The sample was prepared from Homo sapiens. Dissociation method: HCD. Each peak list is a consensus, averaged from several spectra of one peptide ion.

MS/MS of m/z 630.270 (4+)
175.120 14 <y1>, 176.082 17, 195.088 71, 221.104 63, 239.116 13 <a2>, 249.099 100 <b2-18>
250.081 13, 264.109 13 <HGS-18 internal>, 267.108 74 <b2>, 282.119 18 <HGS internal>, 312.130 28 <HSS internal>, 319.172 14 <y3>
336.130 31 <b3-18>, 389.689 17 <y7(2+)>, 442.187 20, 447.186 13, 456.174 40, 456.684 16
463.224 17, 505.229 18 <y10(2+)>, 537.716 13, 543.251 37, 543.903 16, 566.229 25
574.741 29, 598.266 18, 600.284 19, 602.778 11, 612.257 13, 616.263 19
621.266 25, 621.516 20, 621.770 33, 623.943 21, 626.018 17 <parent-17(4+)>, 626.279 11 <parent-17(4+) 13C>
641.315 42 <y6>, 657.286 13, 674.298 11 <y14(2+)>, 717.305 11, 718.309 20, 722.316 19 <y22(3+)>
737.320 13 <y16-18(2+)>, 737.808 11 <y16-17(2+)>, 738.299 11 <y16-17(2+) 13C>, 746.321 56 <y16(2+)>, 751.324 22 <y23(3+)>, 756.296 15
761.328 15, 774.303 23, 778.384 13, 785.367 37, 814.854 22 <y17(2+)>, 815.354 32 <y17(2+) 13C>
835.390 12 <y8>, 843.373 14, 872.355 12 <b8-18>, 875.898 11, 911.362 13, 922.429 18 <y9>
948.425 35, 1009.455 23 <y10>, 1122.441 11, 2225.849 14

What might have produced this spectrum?
- EHSSGYTQHGSGSGHSSGHGQHGSR	very high, 99%

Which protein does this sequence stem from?
Hornerin (HRNR, Q86YZ3), residues 473 to 497.

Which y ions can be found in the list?
y1, y3, y6, y7, y8, y9, y10, y14, y16, y17, y22 and y23.